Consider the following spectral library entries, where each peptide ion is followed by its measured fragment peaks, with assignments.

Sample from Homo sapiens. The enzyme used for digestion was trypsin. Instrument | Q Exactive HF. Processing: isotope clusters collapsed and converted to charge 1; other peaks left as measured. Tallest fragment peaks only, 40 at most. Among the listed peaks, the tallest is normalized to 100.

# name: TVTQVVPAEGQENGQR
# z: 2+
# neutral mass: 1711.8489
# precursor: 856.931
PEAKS
173.13 = 8 = a2,
175.12 = 2 = y1,
200.14 = 1 = int(QV-CO),
201.12 = 9 = b2,
212.10 = 1 = int(TQ-H2O),
217.22 = 3,
228.13 = 2 = int(QV),
230.11 = 14 = int(TQ),
282.18 = 2,
284.16 = 3 = b3-H2O,
301.19 = 2,
302.17 = 2 = b3,
311.17 = 2 = int(VTQ-H2O),
319.20 = 1,
327.20 = 1 = int(QVV),
329.18 = 12 = int(VTQ),
383.23 = 2,
394.21 = 1,
410.24 = 2,
412.22 = 8 = b4-H2O,
428.25 = 3 = int(VTQV),
430.23 = 7 = b4,
474.24 = 3 = y4,
493.28 = 2,
494.26 = 3,
501.30 = 2 = a5,
511.29 = 11 = b5-H2O,
529.30 = 7 = b5,
610.36 = 2 = b6-H2O,
788.36 = 9 = y7,
917.41 = 3 = y8,
988.44 = 3 = y9,
1067.48 = 1 = y10-H2O,
1068.47 = 5 = y10-NH3,
1085.50 = 100 = y10,
1167.54 = 1 = y11-NH3,
1184.57 = 26 = y11,
1283.63 = 8 = y12,
1411.69 = 1 = y13,
1512.75 = 1 = y14
ID confidence: 0.99

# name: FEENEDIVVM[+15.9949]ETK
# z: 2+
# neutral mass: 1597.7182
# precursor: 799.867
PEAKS
147.11 = 21 = y1,
175.12 = 28,
186.09 = 20,
217.89 = 33,
217.92 = 44,
228.13 = 14,
241.08 = 15,
244.09 = 21 = int(EN),
248.16 = 24 = y2,
249.12 = 100 = a2,
259.07 = 42,
277.09 = 13,
277.12 = 64 = b2,
283.14 = 15,
287.65 = 12,
301.19 = 13,
304.45 = 25,
355.12 = 14,
359.19 = 12 = y3-H2O,
460.24 = 25 = y4-CH4SO,
524.24 = 45 = y4,
559.31 = 24 = y5-CH4SO,
602.29 = 15,
623.31 = 56 = y5,
658.37 = 27 = y6-CH4SO,
666.28 = 19,
722.37 = 52 = y6,
729.24 = 12,
766.35 = 20,
775.54 = 16,
810.42 = 13,
835.45 = 17 = y7,
851.47 = 19,
879.39 = 14,
880.39 = 19,
886.49 = 14 = y8-CH4SO,
950.47 = 13 = y8,
1048.48 = 36,
1113.47 = 13,
1193.56 = 16 = y10
ID confidence: 0.99

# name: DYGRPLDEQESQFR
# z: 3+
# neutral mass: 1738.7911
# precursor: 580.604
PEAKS
147.11 = 14,
158.09 = 7 = y1-NH3,
173.13 = 8,
175.12 = 28 = y1,
191.12 = 21,
197.10 = 10,
199.18 = 8,
201.12 = 8,
216.10 = 8 = int(SQ),
219.12 = 7,
233.09 = 7,
251.10 = 100 = a2,
272.17 = 67,
305.16 = 7 = y2-NH3,
322.19 = 10 = y2,
433.22 = 9 = y3-NH3,
450.24 = 9 = y3,
492.22 = 11 = b4,
537.28 = 50 = y4,
539.29 = 31,
648.31 = 10 = y5-H2O,
666.32 = 56 = y5,
702.36 = 16 = b6,
719.41 = 15,
760.40 = 15,
777.35 = 14 = y6-NH3,
794.38 = 22 = y6,
817.38 = 31 = b7,
882.41 = 10,
923.41 = 7 = y7,
933.47 = 7,
934.48 = 8,
942.34 = 9,
946.43 = 24 = b8,
1141.60 = 35,
1159.61 = 12,
1248.57 = 10 = y10,
1426.67 = 8,
1444.68 = 35 = y12-NH3,
1461.71 = 75 = y12
ID confidence: 0.99

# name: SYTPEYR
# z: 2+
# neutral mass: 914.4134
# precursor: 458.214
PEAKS
147.11 = 15,
158.09 = 9 = y1-NH3,
159.08 = 6,
171.11 = 17 = int(TP-CO),
175.12 = 37 = y1,
178.09 = 11,
191.12 = 16,
197.13 = 7,
199.11 = 6 = int(TP),
201.12 = 5,
215.14 = 6,
217.13 = 11,
219.11 = 6,
223.11 = 94 = a2,
227.10 = 6 = int(PE),
246.16 = 18,
248.16 = 6,
251.10 = 25 = b2,
255.15 = 6,
258.14 = 6,
321.15 = 5 = y2-NH3,
338.18 = 41 = y2,
343.21 = 10,
362.20 = 7,
433.24 = 10,
467.22 = 14 = y3,
504.28 = 18,
564.28 = 100 = y4,
603.31 = 6,
617.36 = 9,
621.30 = 15,
665.32 = 34 = y5,
675.31 = 7,
698.38 = 11,
700.36 = 7,
700.38 = 7,
710.35 = 6,
728.40 = 11,
729.41 = 27,
746.40 = 15
ID confidence: 0.99